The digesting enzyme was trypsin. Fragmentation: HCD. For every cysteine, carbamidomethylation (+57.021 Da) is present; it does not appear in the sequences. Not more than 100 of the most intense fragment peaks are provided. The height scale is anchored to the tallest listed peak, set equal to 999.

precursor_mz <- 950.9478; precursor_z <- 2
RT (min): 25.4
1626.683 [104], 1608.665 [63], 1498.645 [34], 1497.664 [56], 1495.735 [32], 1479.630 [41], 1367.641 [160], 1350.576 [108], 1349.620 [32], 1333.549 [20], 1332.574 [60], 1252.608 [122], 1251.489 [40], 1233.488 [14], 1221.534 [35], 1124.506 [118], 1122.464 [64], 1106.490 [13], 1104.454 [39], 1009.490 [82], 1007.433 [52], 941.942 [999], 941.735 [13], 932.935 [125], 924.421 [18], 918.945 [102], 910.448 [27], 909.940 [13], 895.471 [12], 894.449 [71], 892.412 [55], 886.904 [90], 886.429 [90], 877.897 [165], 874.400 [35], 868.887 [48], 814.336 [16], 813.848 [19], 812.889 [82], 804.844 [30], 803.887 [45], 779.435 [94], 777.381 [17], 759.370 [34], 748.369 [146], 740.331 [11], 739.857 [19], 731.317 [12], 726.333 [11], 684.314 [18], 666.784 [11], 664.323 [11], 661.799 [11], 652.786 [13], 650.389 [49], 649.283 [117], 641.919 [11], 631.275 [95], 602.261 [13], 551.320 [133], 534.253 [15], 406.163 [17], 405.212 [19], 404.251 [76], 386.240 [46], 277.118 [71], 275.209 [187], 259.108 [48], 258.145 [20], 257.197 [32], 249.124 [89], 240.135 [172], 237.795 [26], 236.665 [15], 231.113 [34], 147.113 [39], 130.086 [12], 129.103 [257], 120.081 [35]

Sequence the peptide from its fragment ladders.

At charge 2+, a precursor m/z of 950.9478 gives a neutral mass of 1899.881 Da.

Take water plus a proton (19.018) as the start and read the y series from the C-terminus:
y1 147.113: +128.095 = K
y2 275.209: +128.096 = K
y3 404.251: +129.042 = E
y4 551.320: +147.069 = F
y5 650.389: +99.069 = V
y6 779.435: +129.046 = E
y7 894.449: +115.014 = D
y8 1009.490: +115.041 = D
y9 1124.506: +115.016 = D
y10 1252.608: +128.102 = K
y11 1367.641: +115.033 = D
y12 1495.735: +128.094 = K
Final y -> MH+: 405.15 = unidentified residues

The b series goes from the N-terminus, and its starting value is a proton (1.007):
b2 277.118: +276.111 = a gap that may be E + F (this step gives no order)
b3 406.163: +129.045 = E
b4 534.253: +128.090 = K
b5 649.283: +115.030 = D
b6 777.381: +128.098 = K
b7 892.412: +115.031 = D
b8 1007.433: +115.021 = D
b9 1122.464: +115.031 = D
b10 1251.489: +129.025 = E
b11 1350.576: +99.087 = V
b12 1497.664: +147.088 = F
Whole peptide (MH+, less water) minus the last b ion: 385.21 = unidentified residues

Combined: (276.111 Da)EKDKDDDEVFEKK. These steps give only the mass of each gap.

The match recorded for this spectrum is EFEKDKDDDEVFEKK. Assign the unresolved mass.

- EF: calculated 276.111, observed 276.111
Total: 1899.874 Da calculated, 1899.881 Da from the precursor.

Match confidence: 0.99
Fragment assignments:
941.94 precursor-H2O^2+
129.10 y1-H2O
275.21 y2
240.14 internal EK-H2O
877.90 b14^2+
1367.64 y11
748.37 y12^2+
551.32 y4
1252.61 y10
1124.51 y9
649.28 b5
1350.58 b11
1626.68 b13
631.28 b5-H2O
779.44 y6
886.43 y14^2+
249.12 a2
812.89 y13^2+
1009.49 y8
404.25 y3
277.12 b2
894.45 y7
1122.46 b9
1608.67 b13-H2O
1332.57 b11-H2O
1497.66 b12
892.41 b7
1007.43 b8
650.39 y5
868.89 b14-H2O^2+
259.11 b2-H2O
386.24 y3-H2O
803.89 y13-H2O^2+
1479.63 b12-H2O
1251.49 b10
1104.45 b9-H2O
147.11 y1
120.08 immonium F
874.40 b7-H2O
759.37 b6-H2O
1495.74 y12
257.20 y2-H2O
1349.62 y11-H2O
804.84 b13-H2O^2+
1333.55 b11-NH3
258.15 internal EK
813.85 b13^2+
405.21 internal FEK
739.86 y12-NH3^2+
684.31 y11^2+
406.16 b3
777.38 b6
534.25 b4
1233.49 b10-H2O
1106.49 y9-H2O
130.09 y1-NH3
740.33 b12-H2O^2+
666.78 b11-H2O^2+